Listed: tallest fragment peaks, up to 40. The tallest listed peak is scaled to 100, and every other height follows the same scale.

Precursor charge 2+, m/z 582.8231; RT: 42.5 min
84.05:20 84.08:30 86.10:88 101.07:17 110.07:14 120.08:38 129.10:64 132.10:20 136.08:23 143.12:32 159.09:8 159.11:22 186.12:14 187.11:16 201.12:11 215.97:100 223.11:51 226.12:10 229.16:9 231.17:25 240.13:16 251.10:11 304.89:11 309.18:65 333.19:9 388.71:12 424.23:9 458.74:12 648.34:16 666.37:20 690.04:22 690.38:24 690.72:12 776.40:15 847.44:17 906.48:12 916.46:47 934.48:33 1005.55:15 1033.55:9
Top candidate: SYGRALQASVL [0.99]
Modified residues: none
Elemental formula: C51H85N15O16
Monoisotopic mass: 1163.6299 Da
Precursor mass error: +1.5 ppm
Intensity explained: 45%
Cleavages seen: 6 of 10
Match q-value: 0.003
From protein: Fructose-bisphosphate aldolase (HERILL_LOCUS15034, A0A7R8V4G4)
Explained peaks: {"132.10": "y1 +L", "231.17": "y2 +V", "251.10": "b2 +SY", "648.34": "b6", "776.40": "b7 +Q", "388.71": "b7 2+", "847.44": "b8 +A", "424.23": "b8 2+", "934.48": "b9 +S", "1033.55": "b10 +V", "916.46": "b9-H2O", "458.74": "b9-H2O 2+", "223.11": "a2", "906.48": "a9", "1005.55": "a10", "84.05": "imm(Q-NH3)", "86.10": "imm(L/I)", "101.07": "imm(Q)", "136.08": "imm(Y)"}

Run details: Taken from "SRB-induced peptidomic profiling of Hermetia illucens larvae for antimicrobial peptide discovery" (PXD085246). The sample under study is from Hermetia illucens. Sample conditions: material: whole larvae; time: fifth-instar larvae, 24 h after challenge; treatment: untreated control; extract: 8 M urea lysate, ultrafiltration filtrate (peptides). No protease was added before measurement. The peptide ions were fragmented by HCD; the mass spectrometer was Q Exactive HF-X.